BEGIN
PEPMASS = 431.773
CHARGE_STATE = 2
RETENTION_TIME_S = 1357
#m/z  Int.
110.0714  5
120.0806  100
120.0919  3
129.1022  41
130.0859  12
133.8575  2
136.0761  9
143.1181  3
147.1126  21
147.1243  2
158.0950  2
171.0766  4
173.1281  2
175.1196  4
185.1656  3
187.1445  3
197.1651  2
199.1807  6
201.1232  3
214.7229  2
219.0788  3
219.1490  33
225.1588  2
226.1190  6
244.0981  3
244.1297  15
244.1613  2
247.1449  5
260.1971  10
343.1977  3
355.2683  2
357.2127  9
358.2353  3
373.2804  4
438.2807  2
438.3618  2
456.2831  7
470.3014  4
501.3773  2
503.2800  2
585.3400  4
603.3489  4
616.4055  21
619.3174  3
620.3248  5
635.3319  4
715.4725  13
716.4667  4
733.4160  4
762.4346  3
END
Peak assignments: {"Imm-F": 120.0806, "y1-H2O": 129.1022, "y1-NH3": 130.0859, "y1": 147.1126, "a2": 219.1490, "int. DK": 244.1297, "b2": 247.1449, "y2": 260.1971, "int. VDK": 343.1977, "y3-H2O": 355.2683, "int. DKI": 357.2127, "y6(2+)": 358.2353, "y3": 373.2804, "int. VDKI": 456.2831, "int. DKII": 470.3014, "y4": 501.3773, "b5-H2O": 585.3400, "b5": 603.3489, "y5": 616.4055, "y6": 715.4725}
First choice: FVDKIIK
Probability correct: 99%
Modifications: none | Elemental formula: C42H71N9O10 | Calculated mass: 861.5324 Da | Backbone bonds with an ion: 6 of 6 | Order not shown by the fragments: none

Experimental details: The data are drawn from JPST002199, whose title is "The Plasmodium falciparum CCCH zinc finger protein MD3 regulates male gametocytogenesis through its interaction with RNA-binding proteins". Sample conditions: organism: Plasmodium falciparum. Peptides were produced with trypsin as the protease. The peptide ions were fragmented by HCD.